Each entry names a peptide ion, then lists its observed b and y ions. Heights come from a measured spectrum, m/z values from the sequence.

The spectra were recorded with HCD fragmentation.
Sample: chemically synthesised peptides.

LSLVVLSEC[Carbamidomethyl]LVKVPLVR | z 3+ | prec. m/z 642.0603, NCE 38
175.119,414 <y1+>|201.123,719 <b2+>|314.207,198 <b3+>|413.276,181 <b4+>|484.324,1000 <y4+>
512.344,39 <b5+>|542.339,290 <y9++>|583.393,544 <y5+>|606.860,116 <y10++>|650.376,540 <y11++>
706.918,792 <y12++>|711.488,917 <y6+>|756.453,601 <y13++>|805.987,202 <y14++>|810.556,839 <y7+>
923.640,374 <y8+>|1083.671,359 <y9+>|1212.713,165 <y10+>|1299.745,425 <y11+>|1412.829,118 <y12+>
1511.898,64 <y13+>

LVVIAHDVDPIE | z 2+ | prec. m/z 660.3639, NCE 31
148.060,282 <y1+>|213.160,342 <b2+>|261.145,83 <y2+>|312.228,95 <b3+>|358.197,263 <y3+>
425.312,19 <b4+>|473.224,42 <y4+>|481.769,159 <b9++>|496.349,24 <b5+>|530.295,103 <b10++>
554.288,6 <y10++>|633.408,46 <b6+>|824.378,19 <y7+>|847.504,96 <b8+>|895.416,30 <y8+>
962.531,1000 <b9+>|1008.500,46 <y9+>|1059.583,220 <b10+>|1107.568,99 <y10+>|1172.667,79 <b11+>
1206.636,7 <y11+>

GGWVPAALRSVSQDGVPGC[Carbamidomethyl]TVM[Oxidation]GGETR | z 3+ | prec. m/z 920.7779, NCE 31
175.119,50 <y1+>|276.167,121 <y2+>|301.130,1000 <b3+>|400.198,166 <b4+>|462.231,17 <y4+>
513.721,19 <y9++>|519.252,102 <y5+>|590.758,967 <y11++>|639.325,15 <b7+>|666.288,112 <y6+>
741.378,40 <b15++>|752.409,13 <b8+>|765.356,64 <y7+>|790.913,25 <b16++>|866.404,71 <y8+>
908.510,16 <b9+>|1061.504,21 <y20++>|1094.611,36 <b11+>|1097.023,14 <y21++>|1132.542,14 <y22++>
1150.052,251 <b23++>|1180.509,671 <y11+>|1181.068,565 <y23++>|1230.602,26 <y24++>|1336.598,55 <y13+>
1424.728,37 <b14+>|1481.750,50 <b15+>|1580.818,221 <b16+>

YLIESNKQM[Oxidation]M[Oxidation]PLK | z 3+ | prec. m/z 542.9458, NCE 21
147.113,6 <y1+>|277.155,301 <b2+>|390.239,23 <b3+>|554.778,55 <y9++>|619.299,240 <y10++>
675.841,1000 <y11++>|732.383,157 <y12++>

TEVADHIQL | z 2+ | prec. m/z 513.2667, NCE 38
132.102,70 <y1+>|231.098,1000 <b2+>|260.160,50 <y2+>|327.148,8 <b6++>|330.166,52 <b3+>
373.245,26 <y3+>|401.203,9 <b4+>|510.303,87 <y4+>|516.230,21 <b5+>|653.289,71 <b6+>
696.367,88 <y6+>|766.373,18 <b7+>|795.436,91 <y7+>|894.432,5 <b8+>|924.479,8 <y8+>

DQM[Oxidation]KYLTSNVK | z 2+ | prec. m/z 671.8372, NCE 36
147.113,633 <y1+>|244.093,858 <b2+>|246.181,249 <y2+>|360.224,197 <y3+>|391.128,263 <b3+>
447.256,401 <y4+>|548.304,590 <y5+>|550.294,63 <y9++>|661.388,708 <y6+>|682.286,145 <b5+>
795.371,129 <b6+>|824.451,1000 <y7+>|952.546,448 <y8+>

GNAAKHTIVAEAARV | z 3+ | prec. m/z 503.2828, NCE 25
118.086,13 <y1+>|172.072,150 <b2+>|243.109,95 <b3+>|273.156,8 <y5++>|274.187,16 <y2+>
290.154,26 <b6++>|308.674,64 <y6++>|314.146,34 <b4+>|340.677,290 <b7++>|345.224,103 <y3+>
358.208,125 <y7++>|397.219,635 <b8++>|414.751,23 <y8++>|416.262,325 <y4+>|442.241,12 <b5+>
446.754,544 <b9++>|465.274,13 <y9++>|482.272,281 <b10++>|533.804,56 <y10++>|545.304,518 <y5+>
546.793,126 <b11++>|582.312,49 <b12++>|597.851,48 <y11++>|616.341,1000 <y6+>|617.831,9 <b13++>
633.370,116 <y12++>|668.888,174 <y13++>|680.347,158 <b7+>|695.881,7 <b14++>|715.410,797 <y7+>
793.432,92 <b8+>|828.494,41 <y8+>|892.500,33 <b9+>|929.541,18 <y9+>|963.537,8 <b10+>
1066.600,5 <y10+>

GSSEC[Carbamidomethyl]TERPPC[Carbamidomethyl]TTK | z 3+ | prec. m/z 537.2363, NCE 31
145.061,229 <b2+>|147.113,100 <y1+>|248.160,51 <y2+>|349.208,20 <y3+>|430.226,72 <y7++>
494.748,169 <y8++>|509.239,27 <y4+>|545.271,415 <y9++>|606.292,40 <y5+>|625.287,1000 <y10++>
689.808,485 <y11++>|703.344,113 <y6+>|733.324,987 <y12++>

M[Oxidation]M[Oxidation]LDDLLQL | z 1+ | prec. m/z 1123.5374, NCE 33
295.078,987 <b2+>|408.162,426 <b3+>|523.189,431 <b4+>|638.216,1000 <b5+>|751.300,377 <b6+>

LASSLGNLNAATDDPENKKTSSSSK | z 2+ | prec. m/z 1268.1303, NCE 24
408.209,46 <y4+>|495.241,39 <y5+>|596.289,87 <y6+>|643.341,46 <b7+>|724.384,65 <y7+>
756.425,80 <b8+>|870.468,46 <b9+>|966.521,55 <y9+>|1012.542,43 <b11+>|1032.496,111 <y20++>
1089.038,79 <y21++>|1132.554,59 <y22++>|1176.070,108 <y23++>|1192.617,1000 <y11+>|1195.078,78 <b24++>
1228.617,208 <b13+>|1307.644,347 <y12+>|1343.644,692 <b14+>|1422.671,47 <y13+>|1523.718,45 <y14+>
1594.755,77 <y15+>|1665.793,64 <y16+>|1779.836,96 <y17+>

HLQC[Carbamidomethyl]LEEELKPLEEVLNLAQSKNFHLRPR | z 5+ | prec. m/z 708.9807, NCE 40
175.119,582 <y1+>|251.150,539 <b2+>|272.172,388 <y2+>|379.209,171 <b3+>|391.187,75 <b6++>
413.246,62 <y6++>|451.921,65 <y11+++>|534.315,222 <y8++>|539.240,252 <b4+>|577.831,400 <y9++>
641.860,543 <y10++>|652.324,231 <b5+>|677.379,1000 <y11++>|733.921,231 <y12++>|781.366,236 <b6+>
790.942,574 <y13++>|796.414,143 <b20+++>|847.484,259 <y14++>|874.930,140 <b14++>|897.018,154 <y15++>
924.464,141 <b15++>|939.527,78 <y7+>|961.540,112 <y16++>|1026.061,111 <y17++>|1039.451,293 <b8+>
1082.603,107 <y18++>|1131.129,122 <y19++>|1152.535,323 <b9+>|1280.630,149 <b10+>

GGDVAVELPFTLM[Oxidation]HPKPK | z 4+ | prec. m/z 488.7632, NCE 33
115.050,103 <b2+>|147.113,152 <y1+>|230.077,317 <b3+>|235.160,18 <y4++>|244.166,1000 <y2+>
329.146,157 <b4+>|372.261,80 <y3+>|400.183,311 <b5+>|404.558,301 <y10+++>|433.749,69 <y7++>
469.313,434 <y4+>|484.273,231 <y8++>|485.267,66 <y12+++>|499.251,209 <b6+>|557.807,265 <y9++>
606.334,788 <y10++>|628.294,212 <b7+>|662.876,83 <y11++>|741.378,12 <b8+>|753.408,125 <y6+>
866.492,126 <y7+>|967.539,253 <y8+>|1114.608,90 <y9+>|1211.661,57 <y10+>

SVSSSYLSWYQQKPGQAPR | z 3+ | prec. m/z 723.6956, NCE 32
175.119,164 <y1+>|187.108,485 <b2+>|272.172,117 <y2+>|343.209,99 <y3+>|505.281,25 <y9++>
528.289,55 <y5+>|586.812,99 <y10++>|625.342,1000 <y6+>|679.852,123 <y11++>|723.368,414 <y12++>
753.437,215 <y7+>|779.910,239 <y13++>|861.442,89 <y14++>|881.495,166 <y8+>|904.958,86 <y15++>
948.474,96 <y16++>|991.990,355 <y17++>|1009.554,155 <y9+>|1172.617,186 <y10+>|1358.696,67 <y11+>
1445.728,104 <y12+>